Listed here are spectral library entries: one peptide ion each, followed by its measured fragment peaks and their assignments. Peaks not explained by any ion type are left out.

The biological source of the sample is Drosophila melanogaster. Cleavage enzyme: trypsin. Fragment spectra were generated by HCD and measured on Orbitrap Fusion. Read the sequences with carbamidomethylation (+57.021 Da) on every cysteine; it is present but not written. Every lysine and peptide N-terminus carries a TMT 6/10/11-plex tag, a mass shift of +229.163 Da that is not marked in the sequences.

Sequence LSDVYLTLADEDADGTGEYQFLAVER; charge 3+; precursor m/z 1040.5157
120.081, 49 <imm(F)>
136.076, 94 <imm(Y)>
175.119, 46 <y1>
215.139, 22 <internal LT>
230.170, 82 <tag ion>
304.161, 23 <y2>
403.231, 26 <y3>
474.265, 39 <y4>
545.314, 55 <b3>
587.352, 21 <y5>
644.380, 91 <b4>
807.445, 100 <b5>
920.526, 33 <b6>
1003.568, 49 <b7-H2O>
1021.573, 21 <b7>
1025.535, 41 <y8>
1211.604, 53 <y10>
1369.670, 27 <y12>
Probability correct: 0.99

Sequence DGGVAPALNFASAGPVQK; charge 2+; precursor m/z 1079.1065
169.097, 17 <internal AP>
230.170, 100 <tag ion>
345.197, 42 <b1>
376.276, 42 <y1>
459.239, 14 <b3>
504.335, 23 <y2>
530.313, 47 <a4>
558.308, 47 <b4>
629.346, 48 <b5>
700.452, 20 <y4>
757.475, 53 <y5>
797.435, 37 <b7>
828.510, 33 <y6>
915.547, 33 <y7>
Probability correct: 0.99

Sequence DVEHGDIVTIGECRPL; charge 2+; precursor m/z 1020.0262
110.071, 16 <imm(H)>
229.154, 23 <y2>
230.170, 81 <tag ion>
345.197, 100 <b1>
416.269, 25 <a2>
444.265, 35 <b2>
545.282, 29 <y4>
545.318, 25 <a3>
573.308, 93 <b3>
589.306, 23 <b9-H2O^2>
682.373, 20 <a4>
710.365, 23 <b4>
731.349, 19 <y6>
882.415, 56 <b6>
945.481, 17 <y8>
995.500, 23 <b7>
1011.516, 17 <precursor-NH3^2>
1044.549, 14 <y9>
1094.567, 17 <b8>
1157.633, 36 <y10>
1158.637, 44 <y10 iso1>
1329.679, 25 <y12>
1466.738, 23 <y13>
Probability correct: 0.99

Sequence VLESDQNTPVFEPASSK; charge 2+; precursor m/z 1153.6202
230.170, 69 <tag ion>
301.243, 15 <a1>
329.238, 39 <b1>
376.276, 21 <y1>
442.323, 13 <b2>
463.308, 15 <y2>
543.368, 7 <a3>
550.340, 20 <y3>
571.365, 24 <b3>
658.396, 14 <b4>
718.429, 100 <y5>
773.423, 46 <b5>
847.469, 13 <y6>
901.481, 17 <b6>
987.529, 14 <a7>
994.540, 25 <y7>
1015.521, 29 <b7>
1088.584, 6 <a8>
1116.574, 34 <b8>
1190.665, 38 <y9>
1291.704, 11 <y10>
1312.695, 12 <b10>
1588.802, 8 <b12>
Probability correct: 0.99